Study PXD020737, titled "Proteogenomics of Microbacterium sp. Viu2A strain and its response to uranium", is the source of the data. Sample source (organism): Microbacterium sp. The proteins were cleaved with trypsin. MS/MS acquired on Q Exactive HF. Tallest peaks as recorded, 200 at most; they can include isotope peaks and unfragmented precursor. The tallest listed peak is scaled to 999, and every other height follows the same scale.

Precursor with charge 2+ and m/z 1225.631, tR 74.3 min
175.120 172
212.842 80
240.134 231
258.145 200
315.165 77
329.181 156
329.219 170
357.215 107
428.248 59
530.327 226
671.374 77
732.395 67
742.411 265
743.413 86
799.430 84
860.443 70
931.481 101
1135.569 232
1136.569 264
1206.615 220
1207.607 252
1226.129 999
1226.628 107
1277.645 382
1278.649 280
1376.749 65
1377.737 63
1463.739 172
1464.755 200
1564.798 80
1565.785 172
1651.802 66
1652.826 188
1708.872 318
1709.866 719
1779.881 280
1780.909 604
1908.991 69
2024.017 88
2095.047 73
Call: VSAVADKAGSTSVAAGFAQSDELIR [99%]
Modified residues: none; Cleavages seen: 16 of 24; Protein: DNA starvation/stationary phase protection protein (NMQ05_09340, A0ACD4B1F5); Observed mass: 2449.247 Da
Peak assignments: 175.120 = y1, 530.327 = y4, 732.395 = y6, 860.443 = y7, 931.481 = y8, 1135.569 = y10, 1206.615 = y11, 1277.645 = y12, 1463.739 = y14, 1564.798 = y15, 1651.802 = y16, 1708.872 = y17, 1779.881 = y18, 258.145 = b3, 357.215 = b4, 428.248 = b5, 671.374 = b7, 742.411 = b8, 799.430 = b9, 240.134 = b3-H2O, 329.219 = a4, 315.165 = internal ADK, 329.181 = internal SAVA, 743.413 = b8 M+1, 1136.569 = y10 M+1, 1278.649 = y12 M+1, 1464.755 = y14 M+1